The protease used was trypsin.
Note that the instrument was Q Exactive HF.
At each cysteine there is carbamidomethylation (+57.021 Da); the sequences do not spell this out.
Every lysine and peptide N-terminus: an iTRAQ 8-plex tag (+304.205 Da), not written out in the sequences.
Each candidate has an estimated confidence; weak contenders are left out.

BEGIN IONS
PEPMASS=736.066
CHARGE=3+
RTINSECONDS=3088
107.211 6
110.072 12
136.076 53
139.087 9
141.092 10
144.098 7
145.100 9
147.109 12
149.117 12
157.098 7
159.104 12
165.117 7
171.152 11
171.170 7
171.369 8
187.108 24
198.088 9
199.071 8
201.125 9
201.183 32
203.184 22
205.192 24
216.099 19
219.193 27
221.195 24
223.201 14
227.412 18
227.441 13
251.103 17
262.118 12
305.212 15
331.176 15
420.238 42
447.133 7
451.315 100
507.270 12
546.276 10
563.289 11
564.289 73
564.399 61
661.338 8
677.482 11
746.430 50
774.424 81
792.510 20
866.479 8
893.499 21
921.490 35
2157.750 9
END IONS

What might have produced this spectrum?
1. DSGPLFNTDYDILK (confidence 99%)

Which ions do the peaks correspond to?
m/z 136.076: imm. Y
m/z 198.088: int. NT-H2O
m/z 216.099: int. NT
m/z 262.118: int. FN
m/z 305.212: whole tag
m/z 420.238: b1
m/z 451.315: y1
m/z 507.270: b2
m/z 546.276: b3-H2O
m/z 564.289: b3
m/z 564.399: y2
m/z 661.338: b4
m/z 677.482: y3
m/z 746.430: a5
m/z 774.424: b5
m/z 792.510: y4
m/z 893.499: a6
m/z 921.490: b6

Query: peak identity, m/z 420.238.
What appears at m/z 420.238 is b1, namely the first residue (D), charge 1+.

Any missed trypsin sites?
None present.

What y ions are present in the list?
y1, y2, y3 and y4.